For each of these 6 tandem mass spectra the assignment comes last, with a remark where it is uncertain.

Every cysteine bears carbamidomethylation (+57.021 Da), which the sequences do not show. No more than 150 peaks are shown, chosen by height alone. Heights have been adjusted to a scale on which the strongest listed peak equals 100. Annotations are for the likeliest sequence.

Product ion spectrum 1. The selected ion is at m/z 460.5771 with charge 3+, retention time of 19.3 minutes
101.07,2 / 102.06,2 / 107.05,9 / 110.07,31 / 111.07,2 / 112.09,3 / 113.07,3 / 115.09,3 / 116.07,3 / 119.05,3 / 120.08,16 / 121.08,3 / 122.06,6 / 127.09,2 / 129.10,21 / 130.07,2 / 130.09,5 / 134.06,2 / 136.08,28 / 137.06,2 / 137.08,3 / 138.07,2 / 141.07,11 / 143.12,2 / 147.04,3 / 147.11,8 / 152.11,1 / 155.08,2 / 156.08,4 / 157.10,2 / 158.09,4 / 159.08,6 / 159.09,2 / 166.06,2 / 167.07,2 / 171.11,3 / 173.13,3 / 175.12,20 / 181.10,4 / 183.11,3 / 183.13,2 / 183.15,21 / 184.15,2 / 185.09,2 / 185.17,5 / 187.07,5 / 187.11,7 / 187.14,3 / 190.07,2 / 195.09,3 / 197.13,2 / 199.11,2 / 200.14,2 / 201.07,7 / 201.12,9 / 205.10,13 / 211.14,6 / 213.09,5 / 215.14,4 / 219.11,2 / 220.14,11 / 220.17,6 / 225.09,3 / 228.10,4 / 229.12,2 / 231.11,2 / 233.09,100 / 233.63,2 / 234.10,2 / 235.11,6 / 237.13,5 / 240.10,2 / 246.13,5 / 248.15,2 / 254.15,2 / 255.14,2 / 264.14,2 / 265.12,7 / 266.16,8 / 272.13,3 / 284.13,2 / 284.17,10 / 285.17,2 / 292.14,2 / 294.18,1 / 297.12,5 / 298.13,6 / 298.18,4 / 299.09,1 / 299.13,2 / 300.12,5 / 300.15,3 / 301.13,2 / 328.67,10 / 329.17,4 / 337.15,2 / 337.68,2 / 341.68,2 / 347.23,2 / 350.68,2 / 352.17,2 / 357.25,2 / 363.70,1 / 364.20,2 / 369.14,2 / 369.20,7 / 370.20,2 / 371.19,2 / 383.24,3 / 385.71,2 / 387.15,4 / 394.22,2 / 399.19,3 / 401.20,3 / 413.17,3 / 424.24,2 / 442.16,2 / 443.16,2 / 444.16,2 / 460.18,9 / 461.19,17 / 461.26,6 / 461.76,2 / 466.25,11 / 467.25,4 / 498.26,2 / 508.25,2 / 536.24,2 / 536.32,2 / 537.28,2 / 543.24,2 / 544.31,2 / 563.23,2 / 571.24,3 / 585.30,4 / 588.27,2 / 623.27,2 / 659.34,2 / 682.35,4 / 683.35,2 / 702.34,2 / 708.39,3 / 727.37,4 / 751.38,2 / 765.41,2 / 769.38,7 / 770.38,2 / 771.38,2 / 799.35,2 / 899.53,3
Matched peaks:
147.11 y1 +K
284.17 y2 +H
383.24 y3 +V
585.30 y5 +SD
682.35 y6 +P
341.68 y6^2
769.38 y7 +S
187.07 b2 +AD
300.15 b3 +L
401.20 b4 +T
498.26 b5 +P
129.10 y1-H2O
130.09 y1-NH3
266.16 y2-H2O
751.38 y7-H2O
159.08 a2
110.07 immonium H
111.07 immonium H M+1
285.17 y2 M+1
683.35 y6 M+1
Proposed peptides: {"ADLTPISPSDVHK": "90%"}
Molecular formula: C60H98N16O21
Calculated monoisotopic mass: 1378.7092 Da
Explained intensity: 17%
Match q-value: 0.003
Species: Saccharomyces cerevisiae
Neutral mass: 1378.709 Da
Specificity: one end was not made by the enzyme

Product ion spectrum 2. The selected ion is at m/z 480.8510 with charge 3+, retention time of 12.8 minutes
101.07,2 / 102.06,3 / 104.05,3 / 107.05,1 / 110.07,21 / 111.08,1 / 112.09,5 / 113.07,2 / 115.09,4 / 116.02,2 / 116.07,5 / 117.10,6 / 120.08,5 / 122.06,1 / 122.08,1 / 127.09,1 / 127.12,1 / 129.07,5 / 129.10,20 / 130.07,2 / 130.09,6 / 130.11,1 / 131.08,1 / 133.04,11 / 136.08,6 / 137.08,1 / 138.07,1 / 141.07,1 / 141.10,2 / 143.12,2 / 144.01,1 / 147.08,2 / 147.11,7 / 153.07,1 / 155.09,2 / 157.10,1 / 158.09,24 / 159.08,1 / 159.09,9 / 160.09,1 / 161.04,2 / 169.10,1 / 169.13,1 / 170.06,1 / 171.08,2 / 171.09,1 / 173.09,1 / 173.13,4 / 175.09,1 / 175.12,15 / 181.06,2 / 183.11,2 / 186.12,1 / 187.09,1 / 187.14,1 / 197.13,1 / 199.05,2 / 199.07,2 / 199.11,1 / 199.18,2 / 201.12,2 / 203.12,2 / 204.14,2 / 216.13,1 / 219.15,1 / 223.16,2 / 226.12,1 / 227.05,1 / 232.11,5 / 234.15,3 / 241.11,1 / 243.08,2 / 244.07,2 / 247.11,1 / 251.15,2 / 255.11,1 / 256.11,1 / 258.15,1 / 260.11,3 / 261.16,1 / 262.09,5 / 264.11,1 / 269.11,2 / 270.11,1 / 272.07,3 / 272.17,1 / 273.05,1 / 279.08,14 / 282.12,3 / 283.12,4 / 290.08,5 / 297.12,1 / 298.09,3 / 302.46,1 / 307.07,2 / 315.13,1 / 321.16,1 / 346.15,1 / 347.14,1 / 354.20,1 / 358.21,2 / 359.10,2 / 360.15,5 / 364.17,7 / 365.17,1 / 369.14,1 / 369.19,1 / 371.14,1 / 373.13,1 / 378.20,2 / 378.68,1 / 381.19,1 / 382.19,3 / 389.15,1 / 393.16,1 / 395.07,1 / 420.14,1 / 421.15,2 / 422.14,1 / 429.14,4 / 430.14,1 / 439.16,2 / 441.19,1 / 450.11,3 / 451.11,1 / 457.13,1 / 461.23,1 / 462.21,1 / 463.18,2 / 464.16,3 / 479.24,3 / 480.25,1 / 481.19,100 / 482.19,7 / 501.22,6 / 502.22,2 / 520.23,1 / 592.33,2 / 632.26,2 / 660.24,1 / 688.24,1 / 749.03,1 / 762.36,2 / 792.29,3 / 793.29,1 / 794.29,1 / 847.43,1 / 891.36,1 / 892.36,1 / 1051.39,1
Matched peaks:
147.11 y1 +K
204.14 y2 +G
364.17 y3 +C
501.22 y4 +H
632.26 y5 +M
792.29 y6 +C
891.36 y7 +V
1051.39 y8 +C
260.11 b2 +VC
389.15 b3 +E
129.10 y1-H2O
130.09 y1-NH3
186.12 y2-H2O
346.15 y3-H2O
347.14 y3-NH3
371.14 b3-H2O
232.11 a2
102.06 immonium E
104.05 immonium M
110.07 immonium H
133.04 immonium C(cam)
111.08 immonium H M+1
130.11 y1-H2O M+1
365.17 y3 M+1
793.29 y6 M+1
892.36 y7 M+1
Proposed peptides: {"VCECVCMHCGK with an M+1 precursor": "99%"}
Molecular formula: C54H90N18O18S5
Calculated monoisotopic mass: 1438.5284 Da
Explained intensity: 23%
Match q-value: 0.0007
Species: Saccharomyces cerevisiae
Neutral mass: 1439.531 Da (M+1 peak)

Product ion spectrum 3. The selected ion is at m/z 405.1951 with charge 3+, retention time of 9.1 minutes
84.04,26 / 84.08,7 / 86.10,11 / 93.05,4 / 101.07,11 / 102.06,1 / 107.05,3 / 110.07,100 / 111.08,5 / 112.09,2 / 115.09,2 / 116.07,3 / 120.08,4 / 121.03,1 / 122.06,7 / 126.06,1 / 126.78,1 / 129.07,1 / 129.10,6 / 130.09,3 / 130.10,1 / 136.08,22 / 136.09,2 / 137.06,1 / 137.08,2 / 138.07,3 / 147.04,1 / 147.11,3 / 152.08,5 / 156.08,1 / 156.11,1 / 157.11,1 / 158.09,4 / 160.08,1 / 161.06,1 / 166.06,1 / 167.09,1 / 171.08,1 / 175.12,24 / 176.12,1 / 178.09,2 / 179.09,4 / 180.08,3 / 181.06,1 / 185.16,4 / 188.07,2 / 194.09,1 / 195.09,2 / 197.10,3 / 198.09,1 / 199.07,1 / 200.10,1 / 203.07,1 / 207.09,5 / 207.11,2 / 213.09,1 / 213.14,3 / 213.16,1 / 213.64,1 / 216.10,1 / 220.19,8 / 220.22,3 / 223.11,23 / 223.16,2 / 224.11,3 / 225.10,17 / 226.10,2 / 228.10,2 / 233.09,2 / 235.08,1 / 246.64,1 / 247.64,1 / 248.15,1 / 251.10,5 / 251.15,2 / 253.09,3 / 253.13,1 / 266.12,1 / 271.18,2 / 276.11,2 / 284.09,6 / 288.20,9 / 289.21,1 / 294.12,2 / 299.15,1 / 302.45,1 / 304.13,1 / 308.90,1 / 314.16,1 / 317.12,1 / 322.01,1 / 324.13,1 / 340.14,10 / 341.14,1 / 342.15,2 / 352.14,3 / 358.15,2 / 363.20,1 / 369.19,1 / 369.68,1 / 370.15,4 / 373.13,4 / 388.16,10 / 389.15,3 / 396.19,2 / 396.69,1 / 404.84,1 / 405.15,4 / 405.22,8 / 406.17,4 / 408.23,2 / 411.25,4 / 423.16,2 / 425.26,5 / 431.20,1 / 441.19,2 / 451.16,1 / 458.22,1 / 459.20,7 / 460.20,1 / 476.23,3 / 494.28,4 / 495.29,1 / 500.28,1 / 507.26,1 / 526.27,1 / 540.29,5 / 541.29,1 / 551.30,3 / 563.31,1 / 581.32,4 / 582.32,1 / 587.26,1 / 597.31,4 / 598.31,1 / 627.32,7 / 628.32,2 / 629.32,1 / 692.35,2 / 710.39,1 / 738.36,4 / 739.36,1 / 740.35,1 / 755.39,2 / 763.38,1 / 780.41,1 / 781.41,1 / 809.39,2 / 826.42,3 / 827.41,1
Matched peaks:
175.12 y1 +R
288.20 y2 +I
425.26 y3 +H
213.14 y3^2
540.29 y4 +S(+27.99)
627.32 y5 +S
314.16 y5^2
755.39 y6 +Q
826.42 y7 +A
225.10 b2 +HS
388.16 b3 +Y
459.20 b4 +A
587.26 b5 +Q
157.11 y1-H2O
158.09 y1-NH3
271.18 y2-NH3
408.23 y3-NH3
738.36 y6-NH3
369.19 y6-H2O^2
369.68 y6-NH3^2
809.39 y7-NH3
207.09 b2-H2O
370.15 b3-H2O
441.19 b4-H2O
197.10 a2
431.20 a4
198.09 int QS-H2O
200.10 int AQ
216.10 int QS
223.11 int SY-CO
223.16 int HI-CO
233.09 int SY-H2O
235.08 int S(+27.99)H-H2O
251.10 int SY
251.15 int HI
253.09 int S(+27.99)H
84.04 immonium Q-NH3
86.10 immonium L/I
101.07 immonium Q
110.07 immonium H
112.09 immonium R-NH3
136.08 immonium Y
111.08 immonium H M+1
137.08 immonium Y M+1
176.12 y1 M+1
213.64 y3^2 M+1
224.11 int SY-CO M+1
226.10 b2 M+1
289.21 y2 M+1
460.20 b4 M+1
541.29 y4 M+1
628.32 y5 M+1
739.36 y6-NH3 M+1
740.35 y6-NH3 M+2
Proposed peptides: {"HSYAQSS(+27.99)HIR": "85%", "HSYAQS(+27.99)SHIR": "5%"}
Localization is not certain.
Molecular formula: C51H76N18O17
Calculated monoisotopic mass: 1212.5636 Da
Explained intensity: 63%
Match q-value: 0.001
Neutral mass: 1212.563 Da

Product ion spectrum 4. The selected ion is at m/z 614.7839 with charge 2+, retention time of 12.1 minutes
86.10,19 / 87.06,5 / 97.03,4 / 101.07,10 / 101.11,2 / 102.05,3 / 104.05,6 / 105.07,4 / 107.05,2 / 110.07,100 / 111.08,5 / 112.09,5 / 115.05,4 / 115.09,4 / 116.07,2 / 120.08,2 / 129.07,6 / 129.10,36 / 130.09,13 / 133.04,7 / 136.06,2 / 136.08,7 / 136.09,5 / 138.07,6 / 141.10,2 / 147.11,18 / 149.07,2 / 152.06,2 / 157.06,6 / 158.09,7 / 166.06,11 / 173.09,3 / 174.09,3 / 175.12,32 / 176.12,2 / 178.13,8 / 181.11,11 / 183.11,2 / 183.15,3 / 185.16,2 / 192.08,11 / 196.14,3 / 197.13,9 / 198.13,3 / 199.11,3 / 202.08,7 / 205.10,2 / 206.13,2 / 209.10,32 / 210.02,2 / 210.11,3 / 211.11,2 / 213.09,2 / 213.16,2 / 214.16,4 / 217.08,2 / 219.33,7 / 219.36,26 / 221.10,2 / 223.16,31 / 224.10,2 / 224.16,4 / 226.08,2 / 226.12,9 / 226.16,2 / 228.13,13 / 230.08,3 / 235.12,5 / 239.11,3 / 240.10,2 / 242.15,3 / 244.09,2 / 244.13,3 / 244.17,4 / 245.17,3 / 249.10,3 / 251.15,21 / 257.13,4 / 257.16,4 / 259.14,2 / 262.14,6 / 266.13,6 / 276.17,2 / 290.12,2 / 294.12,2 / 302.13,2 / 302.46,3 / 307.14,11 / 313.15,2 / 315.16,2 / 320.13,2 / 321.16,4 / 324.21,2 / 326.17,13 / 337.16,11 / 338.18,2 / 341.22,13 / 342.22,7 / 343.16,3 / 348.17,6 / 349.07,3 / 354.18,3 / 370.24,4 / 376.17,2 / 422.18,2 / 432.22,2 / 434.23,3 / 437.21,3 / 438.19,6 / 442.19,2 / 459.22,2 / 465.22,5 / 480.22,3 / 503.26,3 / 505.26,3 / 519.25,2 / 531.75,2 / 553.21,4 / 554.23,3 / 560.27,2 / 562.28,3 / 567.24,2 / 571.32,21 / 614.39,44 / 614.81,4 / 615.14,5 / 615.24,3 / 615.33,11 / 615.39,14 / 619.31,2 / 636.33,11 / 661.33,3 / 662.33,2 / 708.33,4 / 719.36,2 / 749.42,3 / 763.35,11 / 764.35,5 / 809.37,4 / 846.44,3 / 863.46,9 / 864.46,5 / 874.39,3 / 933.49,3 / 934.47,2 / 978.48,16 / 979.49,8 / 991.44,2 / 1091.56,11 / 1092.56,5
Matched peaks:
147.11 y1 +K
307.14 y2 +C
438.19 y3 +M
553.21 y4 +D
763.35 y6 +PL
209.10 b2 +AH
337.16 b3 +Q
465.22 b4 +Q
562.28 b5 +P
338.18 b6^2 +L
129.10 y1-H2O
130.09 y1-NH3
290.12 y2-NH3
874.39 y7-NH3
437.21 y7-H2O^2
320.13 b3-NH3
181.11 a2
326.17 int PLD
86.10 immonium L/I
101.07 immonium Q
101.11 immonium K
104.05 immonium M
110.07 immonium H
133.04 immonium C(cam)
111.08 immonium H M+1
210.11 b2 M+1
764.35 y6 M+1
Proposed peptides: {"AHQQPLDMCK with an M+1 precursor": "99%"}
Molecular formula: C50H82N16O16S2
Calculated monoisotopic mass: 1226.5536 Da
Explained intensity: 34%
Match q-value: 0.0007
Species: Saccharomyces cerevisiae
Neutral mass: 1227.553 Da (M+1 peak)

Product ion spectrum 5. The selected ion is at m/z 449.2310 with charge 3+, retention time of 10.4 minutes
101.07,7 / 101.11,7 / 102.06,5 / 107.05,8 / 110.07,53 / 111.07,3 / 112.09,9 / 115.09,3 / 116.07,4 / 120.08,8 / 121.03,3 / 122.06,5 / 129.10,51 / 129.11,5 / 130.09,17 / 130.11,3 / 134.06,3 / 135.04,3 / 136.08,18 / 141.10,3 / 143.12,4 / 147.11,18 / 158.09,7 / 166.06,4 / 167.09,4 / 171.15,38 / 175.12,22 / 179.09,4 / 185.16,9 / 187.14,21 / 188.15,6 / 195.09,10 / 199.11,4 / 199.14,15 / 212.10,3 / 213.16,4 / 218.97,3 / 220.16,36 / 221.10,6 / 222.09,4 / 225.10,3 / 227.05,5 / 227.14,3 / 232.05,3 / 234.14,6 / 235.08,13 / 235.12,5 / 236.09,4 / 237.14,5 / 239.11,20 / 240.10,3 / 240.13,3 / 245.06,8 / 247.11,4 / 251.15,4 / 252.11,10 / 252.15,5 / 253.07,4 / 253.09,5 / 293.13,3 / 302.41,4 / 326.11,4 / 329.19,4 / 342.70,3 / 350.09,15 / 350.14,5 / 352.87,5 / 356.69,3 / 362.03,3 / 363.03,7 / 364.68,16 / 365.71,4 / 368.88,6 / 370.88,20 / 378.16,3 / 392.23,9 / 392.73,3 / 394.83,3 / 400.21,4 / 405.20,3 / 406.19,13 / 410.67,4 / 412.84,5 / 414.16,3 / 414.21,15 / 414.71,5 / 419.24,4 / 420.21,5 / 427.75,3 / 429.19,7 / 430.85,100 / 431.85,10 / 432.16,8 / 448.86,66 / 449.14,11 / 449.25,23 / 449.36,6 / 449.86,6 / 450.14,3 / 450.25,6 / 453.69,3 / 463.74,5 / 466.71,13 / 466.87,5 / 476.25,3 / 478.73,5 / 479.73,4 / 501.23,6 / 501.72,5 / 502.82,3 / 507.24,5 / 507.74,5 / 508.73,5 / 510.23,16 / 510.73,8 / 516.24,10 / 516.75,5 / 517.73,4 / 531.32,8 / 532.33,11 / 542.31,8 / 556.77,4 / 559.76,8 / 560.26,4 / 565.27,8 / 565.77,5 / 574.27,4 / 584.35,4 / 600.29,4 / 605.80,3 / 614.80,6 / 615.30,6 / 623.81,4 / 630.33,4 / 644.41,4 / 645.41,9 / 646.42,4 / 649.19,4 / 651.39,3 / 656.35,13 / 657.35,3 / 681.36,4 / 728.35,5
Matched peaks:
147.11 y1 +K
234.14 y2 +S
420.21 y4 +EG
517.73 y9^2
574.27 y10^2 +I
623.81 y11^2 +V
199.14 b2 +VV
463.74 b8^2
556.77 b10^2 +EG
600.29 b11^2 +S
129.10 y1-H2O
130.09 y1-NH3
508.73 y9-H2O^2
565.27 y10-H2O^2
614.80 y11-H2O^2
171.15 a2
101.11 immonium K
102.06 immonium E
110.07 immonium H
111.07 immonium H M+1
130.11 y1-H2O M+1
565.77 y10-H2O^2 M+1
615.30 y11-H2O^2 M+1
Proposed peptides: {"VVIVKPHDEGSK + a calcium ion in place of two protons (+37.947 Da) (site open)": "40%"}
Neutral mass: 1344.671 Da

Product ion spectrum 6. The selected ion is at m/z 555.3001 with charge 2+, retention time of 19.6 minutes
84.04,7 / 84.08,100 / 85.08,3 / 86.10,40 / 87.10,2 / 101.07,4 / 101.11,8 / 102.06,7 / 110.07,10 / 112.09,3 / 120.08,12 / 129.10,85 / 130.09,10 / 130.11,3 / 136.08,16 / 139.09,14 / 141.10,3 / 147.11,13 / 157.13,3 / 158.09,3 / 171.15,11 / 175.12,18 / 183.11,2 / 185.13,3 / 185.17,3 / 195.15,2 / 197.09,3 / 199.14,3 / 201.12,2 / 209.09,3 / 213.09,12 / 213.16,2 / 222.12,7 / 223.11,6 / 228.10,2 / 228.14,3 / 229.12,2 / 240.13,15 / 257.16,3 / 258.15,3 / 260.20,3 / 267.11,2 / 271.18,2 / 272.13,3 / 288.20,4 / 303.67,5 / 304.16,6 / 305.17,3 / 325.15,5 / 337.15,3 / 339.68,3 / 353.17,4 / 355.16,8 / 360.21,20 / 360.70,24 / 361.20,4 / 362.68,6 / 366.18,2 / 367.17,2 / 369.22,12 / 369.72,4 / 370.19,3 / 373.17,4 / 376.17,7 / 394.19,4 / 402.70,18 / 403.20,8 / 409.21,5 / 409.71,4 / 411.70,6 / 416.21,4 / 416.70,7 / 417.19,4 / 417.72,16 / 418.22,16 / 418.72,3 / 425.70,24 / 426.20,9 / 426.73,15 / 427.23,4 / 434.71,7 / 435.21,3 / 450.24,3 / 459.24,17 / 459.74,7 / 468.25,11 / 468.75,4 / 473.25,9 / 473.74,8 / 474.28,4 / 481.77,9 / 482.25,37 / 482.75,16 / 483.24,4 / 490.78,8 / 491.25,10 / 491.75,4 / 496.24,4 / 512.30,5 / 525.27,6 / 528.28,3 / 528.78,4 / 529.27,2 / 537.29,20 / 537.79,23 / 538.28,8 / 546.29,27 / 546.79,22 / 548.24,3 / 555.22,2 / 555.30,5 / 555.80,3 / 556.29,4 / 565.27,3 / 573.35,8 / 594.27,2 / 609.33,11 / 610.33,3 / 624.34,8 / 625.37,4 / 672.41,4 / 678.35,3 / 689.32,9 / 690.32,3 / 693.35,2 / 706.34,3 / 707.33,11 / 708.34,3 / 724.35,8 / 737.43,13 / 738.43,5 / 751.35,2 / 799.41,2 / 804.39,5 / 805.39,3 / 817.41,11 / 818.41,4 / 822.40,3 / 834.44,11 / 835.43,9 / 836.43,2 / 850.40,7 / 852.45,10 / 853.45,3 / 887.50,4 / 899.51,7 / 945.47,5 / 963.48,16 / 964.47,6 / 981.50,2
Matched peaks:
147.11 y1 +K
624.34 y5
737.43 y6 +L
369.22 y6^2
852.45 y7 +D
426.73 y7^2
981.50 y8 +E
491.25 y8^2
258.15 b2 +KE
373.17 b3 +D
963.48 b8
482.25 b8^2
129.10 y1-H2O
130.09 y1-NH3
201.12 y2-NH3
303.67 y5-H2O^2
304.16 y5-NH3^2
360.21 y6-H2O^2
360.70 y6-NH3^2
834.44 y7-H2O
835.43 y7-NH3
417.72 y7-H2O^2
418.22 y7-NH3^2
240.13 b2-H2O
355.16 b3-H2O
468.25 b4-H2O
945.47 b8-H2O
473.74 b8-NH3^2
101.11 a1
546.29 p-H2O^2
555.30 p^2
84.04 immonium E-H2O
84.08 immonium K-NH3
86.10 immonium L/I
102.06 immonium E
112.09 immonium R-NH3
85.08 immonium K-NH3 M+1
87.10 immonium L/I M+1
130.11 y1-H2O M+1
361.20 y6-NH3^2 M+1
369.72 y6^2 M+1
418.72 y7-NH3^2 M+1
427.23 y7^2 M+1
482.75 b8^2 M+1
491.75 y8^2 M+1
546.79 p-H2O^2 M+1
555.80 p^2 M+1
738.43 y6 M+1
836.43 y7-NH3 M+1
853.45 y7 M+1
Proposed peptides: {"KEDLERVAK plus a sodium ion in place of a proton (+21.982 Da), site not determined": "75%"}
Neutral mass: 1108.586 Da

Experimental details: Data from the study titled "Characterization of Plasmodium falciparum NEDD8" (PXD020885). Sample species: Saccharomyces cerevisiae. Anti-HA immunoprecipitation from yeast lysates; eluates run briefly into a 12% SDS-PAGE gel, single band excised, reduced, alkylated and trypsin digested in-gel, C18 ZipTip desalted; LC-MS/MS on a Q Exactive HF with HCD fragmentation. Sample conditions: strain: BY4741; material: anti-HA immunoprecipitate of cell lysate; genotype: rub1 deletion expressing HA-tagged P. falciparum NEDD8; treatment: anti-HA immunoprecipitation; medium: YPD; extract: in-gel tryptic digest. Enzymatic digestion was performed using trypsin. MS/MS on Q Exactive HF, fragmentation by HCD.